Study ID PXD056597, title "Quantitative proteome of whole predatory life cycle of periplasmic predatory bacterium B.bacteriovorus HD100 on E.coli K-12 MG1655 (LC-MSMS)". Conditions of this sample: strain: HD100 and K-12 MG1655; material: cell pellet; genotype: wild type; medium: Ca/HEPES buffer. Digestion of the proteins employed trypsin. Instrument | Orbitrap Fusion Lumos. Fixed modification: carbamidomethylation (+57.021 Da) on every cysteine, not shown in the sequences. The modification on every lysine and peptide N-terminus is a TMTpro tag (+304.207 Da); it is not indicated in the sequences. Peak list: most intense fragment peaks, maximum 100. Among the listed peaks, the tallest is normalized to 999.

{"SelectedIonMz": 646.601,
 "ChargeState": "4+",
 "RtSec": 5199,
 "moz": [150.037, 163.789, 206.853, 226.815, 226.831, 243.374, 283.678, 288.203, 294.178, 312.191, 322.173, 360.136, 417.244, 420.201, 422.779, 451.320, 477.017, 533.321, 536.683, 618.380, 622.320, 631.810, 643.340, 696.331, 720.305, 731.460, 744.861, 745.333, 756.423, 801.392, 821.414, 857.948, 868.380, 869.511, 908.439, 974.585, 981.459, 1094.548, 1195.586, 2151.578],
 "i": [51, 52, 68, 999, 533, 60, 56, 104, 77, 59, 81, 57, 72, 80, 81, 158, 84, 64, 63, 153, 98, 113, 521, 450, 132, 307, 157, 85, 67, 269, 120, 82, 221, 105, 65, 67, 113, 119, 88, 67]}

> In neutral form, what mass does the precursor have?
Multiplying (m/z − 1.00728) by 4 gives a neutral mass of 2582.375 Da.

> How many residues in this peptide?
Its length is 19 residues.

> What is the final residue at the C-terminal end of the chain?
Arginine, i.e. R.

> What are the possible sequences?
  VFHSPM(ox)NEEPLLLIPEELR, confident, 99%

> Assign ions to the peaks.
y2 = 288.20, y3 = 417.24, y5 = 643.34, y5(2+) = 322.17, y6 = 756.42, y7 = 869.51, b8(2+) = 631.81, b9(2+) = 696.33, b10(2+) = 744.86, b11(2+) = 801.39, b12(2+) = 857.95